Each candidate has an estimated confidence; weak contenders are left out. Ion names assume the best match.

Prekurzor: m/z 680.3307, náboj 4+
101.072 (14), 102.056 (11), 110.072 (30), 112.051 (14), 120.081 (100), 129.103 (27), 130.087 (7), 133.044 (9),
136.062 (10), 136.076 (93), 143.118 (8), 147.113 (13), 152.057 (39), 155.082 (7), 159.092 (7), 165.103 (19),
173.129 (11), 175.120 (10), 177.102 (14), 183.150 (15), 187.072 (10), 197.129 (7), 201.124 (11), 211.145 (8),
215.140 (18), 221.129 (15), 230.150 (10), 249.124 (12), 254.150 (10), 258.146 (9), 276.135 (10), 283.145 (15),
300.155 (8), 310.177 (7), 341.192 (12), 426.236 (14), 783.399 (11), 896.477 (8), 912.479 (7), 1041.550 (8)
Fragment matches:
- y1 +K, 147.113
- y2 +H[+57.0215], 341.192
- y14^2, 783.399
- b2 +FQ, 276.135
- y1-H2O, 129.103
- y1-NH3, 130.087
- imm(Q), 101.072
- imm(E), 102.056
- imm(H), 110.072
- imm(F), 120.081
Peptide call: FQDDPDGLHQLDGTPLTAEDIVH[+57.0215]K (25%); alternatively FQDDPDGLH[+57.0215]QLDGTPLTAEDIVHK (5%)
Observed mass: 2717.294 Da

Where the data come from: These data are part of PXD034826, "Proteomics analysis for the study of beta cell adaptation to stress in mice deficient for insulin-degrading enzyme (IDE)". The sample derives from Mus musculus. Sample conditions: strain: NOD; material: pancreatic islets. Digestion: trypsin. The measurements were made on timsTOF. Multiply charged fragments may be listed at their singly charged m/z, since the data were charge-deconvoluted.